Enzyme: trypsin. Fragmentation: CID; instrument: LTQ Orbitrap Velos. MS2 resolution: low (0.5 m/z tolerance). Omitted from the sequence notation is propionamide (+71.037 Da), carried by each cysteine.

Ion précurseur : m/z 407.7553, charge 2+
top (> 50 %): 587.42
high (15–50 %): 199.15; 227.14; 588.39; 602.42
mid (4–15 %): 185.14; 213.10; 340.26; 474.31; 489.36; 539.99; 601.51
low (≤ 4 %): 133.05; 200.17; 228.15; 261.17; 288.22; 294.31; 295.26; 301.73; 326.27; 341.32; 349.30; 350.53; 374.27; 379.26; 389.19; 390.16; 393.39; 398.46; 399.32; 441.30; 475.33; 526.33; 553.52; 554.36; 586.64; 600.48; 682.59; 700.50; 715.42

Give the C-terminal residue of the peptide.
Asparagine, symbol N.

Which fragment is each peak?
133.05 y1 +N | 261.17 y2 +K | 374.27 y3 +L | 489.36 y4 +D | 602.42 y5 +L | 715.42 y6 +L | 213.10 b2 +VL | 326.27 b3 +L | 441.30 b4 +D | 554.36 b5 +L | 682.59 b6 +K | 185.14 a2

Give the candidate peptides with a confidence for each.
VLLDLKN
Probability: 99%
Competing matches: none close

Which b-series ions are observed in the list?
b2, b3, b4, b5 and b6.